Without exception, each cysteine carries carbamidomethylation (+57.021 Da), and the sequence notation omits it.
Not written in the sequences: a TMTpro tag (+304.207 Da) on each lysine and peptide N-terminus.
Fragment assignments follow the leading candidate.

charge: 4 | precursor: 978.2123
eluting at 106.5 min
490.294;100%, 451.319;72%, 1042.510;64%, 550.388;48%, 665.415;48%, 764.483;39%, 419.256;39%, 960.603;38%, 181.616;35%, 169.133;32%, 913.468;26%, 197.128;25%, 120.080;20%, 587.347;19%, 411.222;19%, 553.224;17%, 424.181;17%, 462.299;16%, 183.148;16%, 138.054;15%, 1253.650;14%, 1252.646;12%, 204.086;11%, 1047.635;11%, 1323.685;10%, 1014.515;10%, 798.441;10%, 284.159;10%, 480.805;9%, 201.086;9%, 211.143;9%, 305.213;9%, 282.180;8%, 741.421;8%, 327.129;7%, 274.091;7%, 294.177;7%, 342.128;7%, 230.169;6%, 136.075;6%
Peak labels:
| m/z | ion |
|---|---|
| 451.319 | y1 |
| 550.388 | y2 |
| 665.415 | y3 |
| 764.483 | y4 |
| 960.603 | y6 |
| 480.805 | y6++ |
| 1047.635 | y7 |
| 419.256 | b1 |
| 490.294 | b2 |
| 587.347 | b3 |
| 741.421 | b5 |
| 798.441 | b6 |
| 913.468 | b7 |
| 1042.510 | b8 |
| 1252.646 | b10 |
| 1323.685 | b11 |
| 462.299 | a2 |
| 1014.515 | a8 |
| 169.133 | int PV-CO |
| 183.148 | int PL-CO |
| 197.128 | int PV |
| 201.086 | int AE |
| 211.143 | int PL |
| 282.180 | int PLA |
| 284.159 | int SPV |
| 327.129 | int PGGD |
| 342.128 | int DEP |
| 411.222 | int EPLA |
| 424.181 | int PPGGD |
| 553.224 | int PPGGDE |
| 120.080 | immonium F |
| 305.213 | cleaved tag |
| 1253.650 | b10 M+1 |
Putative peptide: NAPPGGDEPLAETES[+79.9663]ES[+79.9663]EAELAGFSPVVDVK
ID confidence: very low, 30%
Other candidates: NAPPGGDEPLAET[+79.9663]ES[+79.9663]ESEAELAGFSPVVDVK - very low, 20%; NAPPGGDEPLAET[+79.9663]ESES[+79.9663]EAELAGFSPVVDVK - very low, 20%; NAPPGGDEPLAETESES[+79.9663]EAELAGFS[+79.9663]PVVDVK - very low, 10%
Protein: Reticulophagy regulator 2 (RETREG2, Q8NC44); Precursor neutral mass: 3908.820 Da

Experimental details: Sampled organism(s): Homo sapiens. Enzymatic digestion was performed using trypsin. The instrument in this experiment was Orbitrap Eclipse; ions were fragmented by HCD.